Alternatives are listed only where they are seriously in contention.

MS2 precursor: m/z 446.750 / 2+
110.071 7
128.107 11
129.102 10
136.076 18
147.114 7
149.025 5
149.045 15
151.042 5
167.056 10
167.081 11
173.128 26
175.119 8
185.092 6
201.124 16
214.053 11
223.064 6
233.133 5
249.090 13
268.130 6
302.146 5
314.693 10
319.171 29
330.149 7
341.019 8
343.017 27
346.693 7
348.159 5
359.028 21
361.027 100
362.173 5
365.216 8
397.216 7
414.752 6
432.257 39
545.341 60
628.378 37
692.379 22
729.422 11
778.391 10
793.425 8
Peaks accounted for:
175.119  y1
319.171  y3
432.257  y4
545.341  y5
692.379  y6
346.693  y6^2
793.425  y7
397.216  y7^2
201.124  b2
348.159  b3
302.146  y3-NH3
628.378  y6-CH4SO
314.693  y6-CH4SO^2
729.422  y7-CH4SO
365.216  y7-CH4SO^2
330.149  b3-H2O
173.128  a2
414.752  parent-CH4SO^2
362.173  int(TM(ox)L)
Putative peptide: VTM(ox)LISGR 0.99
Monoisotopic mass: 891.4848 Da
Backbone bonds with an ion: 6 of 7
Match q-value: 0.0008
Precursor neutral mass: 891.485 Da
Order not shown by the fragments: S6-G7

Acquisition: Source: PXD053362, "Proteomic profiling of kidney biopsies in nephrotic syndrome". Taxonomy: Homo sapiens. Recorded for this sample: material: laser-microdissected kidney biopsy tissue (FFPE); clinical group: idiopathic nephrotic syndrome. The digesting enzyme was trypsin. MS/MS on Orbitrap Exploris 480, fragmentation by HCD.